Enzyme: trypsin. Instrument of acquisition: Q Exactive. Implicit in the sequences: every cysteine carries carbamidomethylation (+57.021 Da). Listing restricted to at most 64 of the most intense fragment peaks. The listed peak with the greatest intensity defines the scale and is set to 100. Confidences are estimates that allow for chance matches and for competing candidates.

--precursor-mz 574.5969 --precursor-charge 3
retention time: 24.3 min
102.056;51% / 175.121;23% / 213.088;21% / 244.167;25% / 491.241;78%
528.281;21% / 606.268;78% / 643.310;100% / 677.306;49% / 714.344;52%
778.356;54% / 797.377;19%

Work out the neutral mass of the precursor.
The calculation (m/z − 1.00728) × 3 returns 1720.769 Da.

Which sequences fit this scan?
1) RELEDATETADAMNR (99%)

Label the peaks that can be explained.
y1 = 175.121; y4 = 491.241; y5 = 606.268; y6 = 677.306; y7 = 778.356; b4 = 528.281; b5 = 643.310; b6 = 714.344; b7-H2O = 797.377; imm E = 102.056

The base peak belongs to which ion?
m/z 643.310 is labelled b5, which refers to the first 5 residues (RELED), charge 1+.

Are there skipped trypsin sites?
Missed sites: 1, after R1.

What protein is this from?
Myosin-9 (Myh9, Q8VDD5), residues 1898 to 1912.